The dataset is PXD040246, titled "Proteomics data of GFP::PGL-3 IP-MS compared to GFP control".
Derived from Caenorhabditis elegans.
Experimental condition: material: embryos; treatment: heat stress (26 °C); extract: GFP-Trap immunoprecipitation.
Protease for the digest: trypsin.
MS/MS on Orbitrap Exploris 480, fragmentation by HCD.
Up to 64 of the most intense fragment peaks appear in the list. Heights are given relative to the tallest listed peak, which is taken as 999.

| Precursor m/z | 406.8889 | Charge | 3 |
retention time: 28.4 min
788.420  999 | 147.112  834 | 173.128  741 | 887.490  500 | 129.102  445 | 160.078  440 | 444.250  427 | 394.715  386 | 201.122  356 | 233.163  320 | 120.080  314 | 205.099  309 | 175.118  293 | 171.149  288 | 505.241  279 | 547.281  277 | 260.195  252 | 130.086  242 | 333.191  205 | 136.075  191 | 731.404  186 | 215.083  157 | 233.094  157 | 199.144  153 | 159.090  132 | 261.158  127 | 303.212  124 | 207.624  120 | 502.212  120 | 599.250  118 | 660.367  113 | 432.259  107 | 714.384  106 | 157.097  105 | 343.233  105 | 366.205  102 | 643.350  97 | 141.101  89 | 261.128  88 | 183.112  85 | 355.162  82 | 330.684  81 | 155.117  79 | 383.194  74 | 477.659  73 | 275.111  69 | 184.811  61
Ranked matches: {"MTVVGALDEKR": "99%"}
Formula: C51H91N15O17S
Calculated mass: 1217.6438 Da
Explained intensity: 61%
Cleavages seen: 9 of 10
Protein: RNA-binding protein RO60 (rop-1, Q27274)
Residues: 394-404
Organism: Caenorhabditis elegans
Peak identities: internal VG-CO = 129.102; internal VG = 157.097; internal VV-CO = 171.149; internal TV-CO = 173.128; y1 = 175.118; internal TV-H2O = 183.112; internal VV = 199.144; internal TV = 201.122; a2 = 205.099; y3-H2O^2+ = 207.624; b2-H2O = 215.083; b2 = 233.094; y2 = 303.212; y5^2+ = 330.684; y6^2+ = 366.205; y7^2+ = 394.715; y3 = 432.259; y8^2+ = 444.250; y4 = 547.281; y5-NH3 = 643.350; y5 = 660.367; y6-NH3 = 714.384; y6 = 731.404; y7 = 788.420; y8 = 887.490